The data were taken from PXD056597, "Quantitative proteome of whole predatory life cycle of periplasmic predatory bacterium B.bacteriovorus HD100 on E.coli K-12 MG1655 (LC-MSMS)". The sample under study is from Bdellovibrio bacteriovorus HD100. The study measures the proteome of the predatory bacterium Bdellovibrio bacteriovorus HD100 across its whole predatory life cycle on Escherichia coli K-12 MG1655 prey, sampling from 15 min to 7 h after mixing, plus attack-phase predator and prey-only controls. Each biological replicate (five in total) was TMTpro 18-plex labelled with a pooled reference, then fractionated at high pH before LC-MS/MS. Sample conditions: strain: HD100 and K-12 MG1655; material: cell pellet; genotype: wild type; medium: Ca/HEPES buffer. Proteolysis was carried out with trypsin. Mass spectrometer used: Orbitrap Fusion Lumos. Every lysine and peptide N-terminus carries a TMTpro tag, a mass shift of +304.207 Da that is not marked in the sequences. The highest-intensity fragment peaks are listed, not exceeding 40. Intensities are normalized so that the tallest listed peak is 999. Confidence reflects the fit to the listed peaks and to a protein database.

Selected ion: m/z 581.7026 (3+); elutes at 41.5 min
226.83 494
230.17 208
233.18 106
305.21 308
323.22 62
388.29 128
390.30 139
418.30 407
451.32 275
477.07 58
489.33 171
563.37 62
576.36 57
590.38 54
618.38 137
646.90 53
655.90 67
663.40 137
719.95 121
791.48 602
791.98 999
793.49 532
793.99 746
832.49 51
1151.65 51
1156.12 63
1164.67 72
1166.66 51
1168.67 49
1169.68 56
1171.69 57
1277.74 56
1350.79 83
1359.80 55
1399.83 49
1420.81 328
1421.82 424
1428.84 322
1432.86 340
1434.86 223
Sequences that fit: {"IAENQKK": "85%"}
Modifications: only the fixed ones | Calculated monoisotopic mass: 1742.0872 Da | Matched intensity: 21% | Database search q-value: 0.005 | From protein: Ribonuclease Y 2 (rny2, Q6ML54) | Taxon: Bdellovibrio bacteriovorus | Observed mass: 1742.086 Da | Order taken from the database: N4-K6
Peak assignments:
* 305.21 = whole tag
* 390.30 = a1+
* 418.30 = b1+
* 451.32 = y1+
* 489.33 = b2+
* 563.37 = y4++
* 590.38 = a3+
* 618.38 = b3+
* 646.90 = b6++
* 663.40 = y6++